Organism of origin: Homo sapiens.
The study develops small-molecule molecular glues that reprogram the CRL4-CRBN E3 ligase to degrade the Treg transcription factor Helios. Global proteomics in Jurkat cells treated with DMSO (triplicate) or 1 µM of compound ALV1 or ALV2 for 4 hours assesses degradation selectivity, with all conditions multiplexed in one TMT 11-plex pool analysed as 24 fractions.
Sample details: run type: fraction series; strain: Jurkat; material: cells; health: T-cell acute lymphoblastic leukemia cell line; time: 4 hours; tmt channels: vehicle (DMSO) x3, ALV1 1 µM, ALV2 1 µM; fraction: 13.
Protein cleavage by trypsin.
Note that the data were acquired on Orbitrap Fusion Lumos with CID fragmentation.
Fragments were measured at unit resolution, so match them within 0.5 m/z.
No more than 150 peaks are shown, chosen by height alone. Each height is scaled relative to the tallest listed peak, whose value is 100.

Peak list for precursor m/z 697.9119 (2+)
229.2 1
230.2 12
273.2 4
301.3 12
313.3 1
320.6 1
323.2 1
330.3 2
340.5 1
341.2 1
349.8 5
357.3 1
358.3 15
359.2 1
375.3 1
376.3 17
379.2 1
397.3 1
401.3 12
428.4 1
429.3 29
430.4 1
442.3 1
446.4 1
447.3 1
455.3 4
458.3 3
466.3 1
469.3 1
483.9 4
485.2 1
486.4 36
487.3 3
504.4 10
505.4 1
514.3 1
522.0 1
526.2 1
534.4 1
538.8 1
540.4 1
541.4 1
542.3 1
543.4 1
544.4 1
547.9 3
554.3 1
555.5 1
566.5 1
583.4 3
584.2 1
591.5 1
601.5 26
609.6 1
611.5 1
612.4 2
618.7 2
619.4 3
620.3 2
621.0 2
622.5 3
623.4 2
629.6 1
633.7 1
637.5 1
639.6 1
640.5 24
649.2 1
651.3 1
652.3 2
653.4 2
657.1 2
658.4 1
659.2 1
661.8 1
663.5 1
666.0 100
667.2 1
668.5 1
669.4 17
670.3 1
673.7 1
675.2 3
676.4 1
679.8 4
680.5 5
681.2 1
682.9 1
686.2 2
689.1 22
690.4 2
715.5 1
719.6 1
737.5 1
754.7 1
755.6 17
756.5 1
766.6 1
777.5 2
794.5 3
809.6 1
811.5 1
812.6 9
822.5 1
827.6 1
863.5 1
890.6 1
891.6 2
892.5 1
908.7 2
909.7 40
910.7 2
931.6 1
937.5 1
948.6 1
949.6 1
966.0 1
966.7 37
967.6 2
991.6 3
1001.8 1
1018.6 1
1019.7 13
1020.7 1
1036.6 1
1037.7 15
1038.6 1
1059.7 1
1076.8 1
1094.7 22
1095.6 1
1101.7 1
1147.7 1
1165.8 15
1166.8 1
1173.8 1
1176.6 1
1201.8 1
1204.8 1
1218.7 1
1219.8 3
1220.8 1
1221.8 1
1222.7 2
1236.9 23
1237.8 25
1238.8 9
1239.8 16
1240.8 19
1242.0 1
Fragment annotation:
376.3,y1+
504.4,y2+
601.5,y3+
755.6,y5+
812.6,y6+
909.7,y7+
455.3,y7++
966.7,y8+
483.9,y8++
1037.7,y9+
1094.7,y10+
547.9,y10++
301.3,b1+
358.3,b2+
429.3,b3+
486.4,b4+
583.4,b5+
640.5,b6+
794.5,b8+
1019.7,b10+
622.5,b6-H2O+
273.2,a1+
330.3,a2+
401.3,a3+
458.3,a4+
612.4,a6+
669.4,a7+
991.6,a10+
689.1,prec-H2O++
359.2,b2+ isotope
430.4,b3+ isotope
505.4,y2+ isotope
756.5,y5+ isotope
910.7,y7+ isotope
967.6,y8+ isotope
1020.7,b10+ isotope
1038.6,y9+ isotope
1095.6,y10+ isotope
Possible peptides:
1. [TMT6plex]-AGAGPGGPPQK[TMT6plex] - 0.99
Formula: C56[13C]8H105N15[15N]2O17
Bond coverage: 9 of 10
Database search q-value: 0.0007
Taxon: Homo sapiens
Observed mass: 1393.809 Da
Order not shown by the fragments: G7-P8